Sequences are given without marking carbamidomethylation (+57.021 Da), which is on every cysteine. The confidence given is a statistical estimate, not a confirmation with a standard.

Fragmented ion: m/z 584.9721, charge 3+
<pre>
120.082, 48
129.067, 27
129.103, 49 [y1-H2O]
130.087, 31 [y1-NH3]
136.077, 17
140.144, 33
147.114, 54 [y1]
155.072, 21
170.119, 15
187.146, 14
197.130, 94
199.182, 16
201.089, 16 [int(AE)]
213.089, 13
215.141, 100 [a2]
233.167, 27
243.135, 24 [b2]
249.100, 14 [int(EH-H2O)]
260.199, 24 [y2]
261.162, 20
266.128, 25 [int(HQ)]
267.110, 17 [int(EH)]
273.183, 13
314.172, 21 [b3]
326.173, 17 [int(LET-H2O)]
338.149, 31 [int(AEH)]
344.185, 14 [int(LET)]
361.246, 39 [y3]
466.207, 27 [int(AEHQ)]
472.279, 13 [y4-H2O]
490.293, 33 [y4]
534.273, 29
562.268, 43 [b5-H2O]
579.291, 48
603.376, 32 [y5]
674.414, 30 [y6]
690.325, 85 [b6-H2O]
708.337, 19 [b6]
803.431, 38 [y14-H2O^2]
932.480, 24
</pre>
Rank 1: EIAEHQLEEALETLK
Est. probability: 0.99
Calculated monoisotopic mass: 1751.8941 Da; Precursor error: +0.2 ppm; Bonds covered: 9 of 14; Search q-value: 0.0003; From protein: Protein bicaudal D homolog 1 (BICD1, Q96G01); Protein's organism: Homo sapiens; Observed mass: 1751.894 Da

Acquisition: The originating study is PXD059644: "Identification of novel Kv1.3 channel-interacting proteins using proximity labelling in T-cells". In terms of species, the sample is from Homo sapiens. Proximity-labelling proteomics to find proteins interacting with the Kv1.3 potassium channel in Jurkat T cells. TurboID was fused to the N or C terminus of Kv1.3, or to a C-terminal fusion lacking the PDZ-binding motif, and stably expressed. Biotinylated proteins (streptavidin pull-down) and whole-cell proteomes were compared with untransduced control cells (n=3 per group). The digest was prepared with trypsin. The experiment used Q Exactive as its mass spectrometer. Peaks come from MaxQuant's processed lists, in which most multiply charged fragments are given as 1+.